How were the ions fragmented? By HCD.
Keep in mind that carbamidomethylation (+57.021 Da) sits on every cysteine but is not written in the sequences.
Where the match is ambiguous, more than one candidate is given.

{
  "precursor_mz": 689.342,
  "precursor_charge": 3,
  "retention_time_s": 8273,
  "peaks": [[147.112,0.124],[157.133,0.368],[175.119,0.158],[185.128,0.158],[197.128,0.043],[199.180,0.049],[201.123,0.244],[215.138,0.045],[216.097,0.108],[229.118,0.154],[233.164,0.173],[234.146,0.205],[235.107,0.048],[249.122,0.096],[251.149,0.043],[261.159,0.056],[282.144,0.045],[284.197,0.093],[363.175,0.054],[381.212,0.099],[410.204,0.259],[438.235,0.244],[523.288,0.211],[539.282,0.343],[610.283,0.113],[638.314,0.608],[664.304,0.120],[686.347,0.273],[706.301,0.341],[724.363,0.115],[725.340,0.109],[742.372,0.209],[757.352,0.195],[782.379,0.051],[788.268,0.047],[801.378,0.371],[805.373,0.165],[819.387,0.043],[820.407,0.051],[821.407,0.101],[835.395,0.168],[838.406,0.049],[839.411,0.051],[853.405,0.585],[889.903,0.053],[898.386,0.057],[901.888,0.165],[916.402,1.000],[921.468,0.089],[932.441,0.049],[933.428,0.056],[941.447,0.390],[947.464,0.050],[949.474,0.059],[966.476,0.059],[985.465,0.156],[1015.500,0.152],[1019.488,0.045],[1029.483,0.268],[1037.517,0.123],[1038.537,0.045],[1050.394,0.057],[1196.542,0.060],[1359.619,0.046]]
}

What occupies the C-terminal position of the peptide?
Lysine [K].

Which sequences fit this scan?
AIPPSQLDSQIDDFTGFSK
Reliability: very high, 99%
Next best: none found

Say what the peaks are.
- 147.112: y1
- 157.133: a2
- 185.128: b2
- 201.123: int LD-CO
- 216.097: int SQ
- 229.118: int LD
- 234.146: y2
- 235.107: int FS
- 249.122: int FT
- 282.144: int PPS
- 381.212: y3
- 410.204: int PPSQ
- 438.235: y4
- 523.288: int PPSQL
- 539.282: y5
- 638.314: int PPSQLD
- 686.347: y6
- 801.378: y7
- 835.395: y15-H2O(2+)
- 898.386: y8-H2O
- 916.402: y8
- 932.441: y17-H2O(2+)
- 941.447: y17(2+)
- 1029.483: y9
- 1037.517: b10
- 1359.619: y12